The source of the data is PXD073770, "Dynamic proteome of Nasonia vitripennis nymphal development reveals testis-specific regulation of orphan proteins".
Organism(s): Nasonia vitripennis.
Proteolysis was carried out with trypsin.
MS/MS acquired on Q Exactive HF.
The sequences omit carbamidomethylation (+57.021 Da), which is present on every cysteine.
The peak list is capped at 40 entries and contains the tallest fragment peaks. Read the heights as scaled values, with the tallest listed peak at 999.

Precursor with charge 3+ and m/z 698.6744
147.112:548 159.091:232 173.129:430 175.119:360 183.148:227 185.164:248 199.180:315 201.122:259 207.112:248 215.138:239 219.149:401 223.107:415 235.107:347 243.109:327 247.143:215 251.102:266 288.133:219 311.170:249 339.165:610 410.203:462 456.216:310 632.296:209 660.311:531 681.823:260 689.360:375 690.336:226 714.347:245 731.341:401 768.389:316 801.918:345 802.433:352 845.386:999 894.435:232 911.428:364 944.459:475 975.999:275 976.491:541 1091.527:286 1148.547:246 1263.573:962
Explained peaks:
y1 +K	147.112
y4 +GHD	456.216
y6 +GF	660.311
y7 +A	731.341
y8 +N	845.386
y9 +V	944.459
y10 +F	1091.527
y11 +G	1148.547
y12 +N(+0.98)	1263.573
y12(2+)	632.296
y13(2+) +V	681.823
b2 +QN	243.109
b3-NH3	339.165
b4-NH3	410.203
b7-H2O	714.347
internal SF-CO	207.112
internal FV-CO	219.149
internal SF	235.107
internal FV	247.143
Peptide: QNLAASFVN(+0.98)GFVNAGFGHDK (confidence 0.99)
Theoretical neutral mass: 2092.9967 Da
Mass error: +2.3 ppm
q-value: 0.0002
Species: Nasonia vitripennis
Order taken from the database: Q1-N2, L3-F7, G15-F16, G17-D19